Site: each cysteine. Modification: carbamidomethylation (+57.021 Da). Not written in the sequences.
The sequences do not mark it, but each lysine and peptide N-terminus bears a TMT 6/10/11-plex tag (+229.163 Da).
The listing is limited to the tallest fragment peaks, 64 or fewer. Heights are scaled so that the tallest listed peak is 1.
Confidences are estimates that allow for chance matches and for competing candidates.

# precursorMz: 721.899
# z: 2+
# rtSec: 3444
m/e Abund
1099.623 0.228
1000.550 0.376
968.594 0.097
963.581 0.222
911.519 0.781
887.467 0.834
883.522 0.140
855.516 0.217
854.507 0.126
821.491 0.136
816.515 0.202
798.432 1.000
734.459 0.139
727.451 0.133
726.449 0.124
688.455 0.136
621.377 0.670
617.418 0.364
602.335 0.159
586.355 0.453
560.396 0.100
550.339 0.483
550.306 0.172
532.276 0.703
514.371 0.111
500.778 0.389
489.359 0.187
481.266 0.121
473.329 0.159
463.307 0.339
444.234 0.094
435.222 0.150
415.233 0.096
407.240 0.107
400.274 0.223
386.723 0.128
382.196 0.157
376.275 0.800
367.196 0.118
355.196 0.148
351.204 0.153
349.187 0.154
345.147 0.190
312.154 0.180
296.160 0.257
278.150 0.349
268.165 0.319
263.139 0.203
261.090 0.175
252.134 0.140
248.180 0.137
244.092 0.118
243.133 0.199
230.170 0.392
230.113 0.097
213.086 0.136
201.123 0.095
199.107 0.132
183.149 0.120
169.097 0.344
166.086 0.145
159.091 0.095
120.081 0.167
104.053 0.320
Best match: GLWPDLPPTAF (confidence 0.99)
Elemental formula: C68[13C]4H104N13[15N]O17; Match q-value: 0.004; Source protein: Cobalt-precorrin-5B C(1)-methyltransferase (cbiD, A0A6P1ZG41); Protein positions: 237-247; Species: Oceanidesulfovibrio marinus; Peptide ends: one end was not made by the enzyme; Order not fixed by the main ion series: G1-L2, P4-D5, P8-A10
Ion assignments: b5 at 798.432, b6 at 911.519, y5 at 532.276, b3 at 586.355, tag ion at 230.170, PPT-H2O internal at 278.150, PPT internal at 296.160, b2 at 400.274, imm. F at 120.081, y4 at 435.222, y1 at 166.086, a6 at 883.522, PPTA internal at 367.196, imm. W at 159.091

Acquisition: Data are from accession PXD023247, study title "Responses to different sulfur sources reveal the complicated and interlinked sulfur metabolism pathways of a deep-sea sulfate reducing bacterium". The origin of the sample is Oceanidesulfovibrio marinus. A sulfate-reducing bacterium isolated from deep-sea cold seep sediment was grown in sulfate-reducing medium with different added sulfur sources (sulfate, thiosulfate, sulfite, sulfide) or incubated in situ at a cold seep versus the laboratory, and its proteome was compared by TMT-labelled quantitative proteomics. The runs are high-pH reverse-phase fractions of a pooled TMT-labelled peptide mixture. Sample conditions: run type: fraction series; strain: CS1; material: cells. The protease used was trypsin. Fragmentation: HCD; instrument: Q Exactive Plus.